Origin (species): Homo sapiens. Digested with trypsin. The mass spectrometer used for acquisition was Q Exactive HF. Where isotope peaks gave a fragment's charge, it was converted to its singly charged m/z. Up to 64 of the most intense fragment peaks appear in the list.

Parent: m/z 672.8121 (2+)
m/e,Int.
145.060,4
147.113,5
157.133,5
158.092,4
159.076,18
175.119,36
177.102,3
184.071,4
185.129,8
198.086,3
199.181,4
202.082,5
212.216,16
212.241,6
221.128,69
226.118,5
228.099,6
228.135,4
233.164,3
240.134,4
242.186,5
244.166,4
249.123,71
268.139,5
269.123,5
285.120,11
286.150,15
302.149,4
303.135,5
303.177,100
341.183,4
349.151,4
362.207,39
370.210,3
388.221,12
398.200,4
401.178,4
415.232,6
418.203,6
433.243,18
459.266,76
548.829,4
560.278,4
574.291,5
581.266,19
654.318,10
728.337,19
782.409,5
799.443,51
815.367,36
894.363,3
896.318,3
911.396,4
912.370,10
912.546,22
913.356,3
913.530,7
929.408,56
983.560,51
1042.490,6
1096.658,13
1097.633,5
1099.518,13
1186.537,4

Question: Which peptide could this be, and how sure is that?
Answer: TGSGLNSFYDQR
Conf.: firm, 99%
Also possible: none

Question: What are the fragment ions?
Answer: y1-NH3 = 158.092, b2 = 159.076, y1 = 175.119, int(GSG-H2O) = 184.071, int(GSG) = 202.082, b3-H2O = 228.099, b4-H2O = 285.120, y2-NH3 = 286.150, y2 = 303.177, int(NSF) = 349.151, b5-H2O = 398.200, y3-NH3 = 401.178, y3 = 418.203, y4 = 581.266, y5 = 728.337, y6 = 815.367, y7-H2O = 911.396, y7 = 929.408, y8 = 1042.490, y9 = 1099.518, y10 = 1186.537

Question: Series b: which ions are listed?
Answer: b2.